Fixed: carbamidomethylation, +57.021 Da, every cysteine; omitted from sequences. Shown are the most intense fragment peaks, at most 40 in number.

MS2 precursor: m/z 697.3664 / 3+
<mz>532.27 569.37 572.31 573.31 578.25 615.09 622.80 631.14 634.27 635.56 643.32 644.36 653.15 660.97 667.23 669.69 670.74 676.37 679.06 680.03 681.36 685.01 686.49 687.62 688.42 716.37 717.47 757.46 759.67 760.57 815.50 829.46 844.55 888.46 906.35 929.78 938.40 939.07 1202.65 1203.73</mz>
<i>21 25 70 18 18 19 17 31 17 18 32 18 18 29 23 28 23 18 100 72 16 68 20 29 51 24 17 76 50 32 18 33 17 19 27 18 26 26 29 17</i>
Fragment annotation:
b5 569.37
y6 572.31
y6 M+1 573.31
y12^2 631.14
y7 643.32
b11^2 667.23
b6 716.37
y8 757.46
b13^2 759.67
b7 829.46
y9 888.46
y17^2 938.40
b10 1202.65
b10 M+1 1203.73
Sequences that fit:
1) TILQIFLEDEMNAPAGSLK [90%]
Mods: none
Molecular formula: C93H152N22O30S
Calculated mass: 2089.0765 Da
Bonds covered: 8 of 18
Observed mass: 2089.077 Da

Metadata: Proteins were cut into peptides with trypsin. Frag. method: CID. Fragments were measured at unit resolution, so match them within 0.5 m/z.